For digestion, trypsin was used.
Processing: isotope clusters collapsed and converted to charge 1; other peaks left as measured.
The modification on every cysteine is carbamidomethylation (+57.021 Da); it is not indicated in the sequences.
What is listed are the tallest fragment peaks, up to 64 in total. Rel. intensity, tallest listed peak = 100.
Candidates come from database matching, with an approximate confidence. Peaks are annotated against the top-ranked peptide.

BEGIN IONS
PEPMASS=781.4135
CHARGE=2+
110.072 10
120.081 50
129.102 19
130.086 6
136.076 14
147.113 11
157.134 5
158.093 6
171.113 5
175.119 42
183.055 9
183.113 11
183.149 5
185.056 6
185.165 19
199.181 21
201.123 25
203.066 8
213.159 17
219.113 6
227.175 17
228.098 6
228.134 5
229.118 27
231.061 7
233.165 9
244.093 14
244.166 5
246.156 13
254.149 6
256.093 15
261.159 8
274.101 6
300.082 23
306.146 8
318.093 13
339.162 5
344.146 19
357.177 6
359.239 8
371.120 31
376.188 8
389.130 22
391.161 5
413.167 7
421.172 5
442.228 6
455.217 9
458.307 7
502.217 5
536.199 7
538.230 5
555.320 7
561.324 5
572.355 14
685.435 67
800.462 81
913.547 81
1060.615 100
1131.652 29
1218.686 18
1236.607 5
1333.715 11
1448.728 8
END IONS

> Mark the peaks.
175.12,y1
246.16,y2
359.24,y3
458.31,y4
572.36,y5
685.44,y6
800.46,y7
913.55,y8
1060.62,y9
1131.65,y10
1218.69,y11
1333.72,y12
1448.73,y13
229.12,b2
344.15,b3
502.22,b5
158.09,y1-NH3
555.32,y5-NH3
413.17,b4-H2O
201.12,a2
185.06,internal DS-H2O
185.17,internal VL-CO
203.07,internal DS
213.16,internal VL
219.11,internal AF
228.13,internal LN
231.06,internal DD
233.17,internal FI-CO
256.09,internal DSA-H2O
261.16,internal FI
274.10,internal DSA
300.08,internal DDS-H2O
306.15,internal SAF
318.09,internal DDS
376.19,internal FID
389.13,internal DDSA
421.17,internal DSAF
442.23,internal DLNV
120.08,Imm-F

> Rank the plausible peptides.
IDDSAFIDLNVLAR (confidence 0.99)

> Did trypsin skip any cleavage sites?
There are none.

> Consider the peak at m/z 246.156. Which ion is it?
Ion: y2. m/z: 246.156. Corresponds to the last 2 residues (AR), charge 1+.

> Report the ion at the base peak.
m/z 1060.615 is labelled y9, which refers to the last 9 residues (FIDLNVLAR), charge 1+.

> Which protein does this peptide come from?
SFRICE_040026 (SFRICE_040026, A0A2H1WNK9, Spodoptera frugiperda), residues 523 to 536 (shared; other genes: 1).